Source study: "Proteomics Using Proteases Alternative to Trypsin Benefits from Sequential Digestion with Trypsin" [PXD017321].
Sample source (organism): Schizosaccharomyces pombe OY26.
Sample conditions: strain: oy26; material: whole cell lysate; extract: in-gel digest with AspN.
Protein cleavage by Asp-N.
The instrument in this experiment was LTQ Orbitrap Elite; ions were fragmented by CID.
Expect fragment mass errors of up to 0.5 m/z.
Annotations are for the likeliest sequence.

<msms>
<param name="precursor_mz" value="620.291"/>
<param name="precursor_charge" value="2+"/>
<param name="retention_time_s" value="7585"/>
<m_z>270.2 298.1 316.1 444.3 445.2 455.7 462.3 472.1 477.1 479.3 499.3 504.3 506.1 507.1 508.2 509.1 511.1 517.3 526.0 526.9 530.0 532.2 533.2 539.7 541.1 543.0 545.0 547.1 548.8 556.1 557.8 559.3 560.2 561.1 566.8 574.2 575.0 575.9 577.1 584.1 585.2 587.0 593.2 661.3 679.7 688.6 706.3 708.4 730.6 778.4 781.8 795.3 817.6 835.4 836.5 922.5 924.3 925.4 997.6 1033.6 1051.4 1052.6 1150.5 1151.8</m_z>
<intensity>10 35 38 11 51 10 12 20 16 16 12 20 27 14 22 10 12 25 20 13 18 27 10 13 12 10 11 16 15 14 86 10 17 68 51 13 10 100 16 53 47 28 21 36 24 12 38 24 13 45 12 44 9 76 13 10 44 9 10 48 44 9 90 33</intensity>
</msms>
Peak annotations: 462.3 [y5]; 561.1 [y6]; 708.4 [y7]; 795.3 [y8]; 924.3 [y9]; 316.1 [b3]; 445.2 [b4]; 532.2 [b5]; 778.4 [b7]; 1051.4 [b10]; 1150.5 [b11]; 298.1 [b3-H2O]; 661.3 [b6-H2O]; 504.3 [a5]; 533.2 [b5 13C]; 925.4 [y9 13C]; 1052.6 [b10 13C]
Best hit: (ac)-SSVESFVDSAVA
Probability: 99%
Mods: acetylation on the N-terminus | Formula: C53H82N12O22 | Monoisotopic mass: 1238.5667 Da | Explained intensity: 36% | Backbone bonds with an ion: 7 of 11 | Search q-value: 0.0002 | Taxon: Schizosaccharomyces pombe | Precursor neutral mass: 1238.567 Da | Order not fixed by the main ion series: S1-V3, D8-A10